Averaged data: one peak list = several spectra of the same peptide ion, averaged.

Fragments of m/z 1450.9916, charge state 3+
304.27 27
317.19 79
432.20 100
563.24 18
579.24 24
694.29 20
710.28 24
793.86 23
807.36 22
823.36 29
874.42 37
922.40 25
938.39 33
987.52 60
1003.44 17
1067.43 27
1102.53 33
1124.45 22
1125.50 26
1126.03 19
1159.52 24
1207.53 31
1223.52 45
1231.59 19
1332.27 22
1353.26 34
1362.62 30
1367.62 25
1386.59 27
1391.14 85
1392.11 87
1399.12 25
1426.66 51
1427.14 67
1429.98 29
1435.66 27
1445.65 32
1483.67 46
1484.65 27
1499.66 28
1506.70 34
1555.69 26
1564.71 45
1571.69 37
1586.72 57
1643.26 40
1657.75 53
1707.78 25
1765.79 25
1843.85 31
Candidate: FFHM(ox)MLDEGVYLAPSAFEAGFMSVAHSMEDINNTIDAAR
Probability: 65%
Alternative assignments: FFHMM(ox)LDEGVYLAPSAFEAGFMSVAHSMEDINNTIDAAR (prob. 30%)
Protein match: Glutamate-1-semialdehyde 2,1-aminomutase (hemL, P23893); Species: Escherichia coli
What each peak is (first sequence): y3+ 317.19, y8+ 874.42, y9+ 987.52, y10+ 1102.53, y11+ 1231.59, y12+ 1362.62, y14+ 1586.72, y14++ 793.86, y15+ 1657.75, y17+ 1843.85, y17++ 922.40, y21++ 1125.50, y26++ 1391.14, y27++ 1426.66, y29++ 1564.71, b3+ 432.20, b4+ 579.24, b5+ 710.28, b6+ 823.36, b7+ 938.39, b8+ 1067.43, b9+ 1124.45, b10+ 1223.52, b11+ 1386.59, b12+ 1499.66, y29-H2O++ 1555.69, b8-CH4SO+ 1003.44, b10-CH4SO+ 1159.52, b12-CH4SO+ 1435.66, b13-CH4SO+ 1506.70, y27++ isotope 1427.14

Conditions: Species of origin: Escherichia coli. Acquired with HCD fragmentation.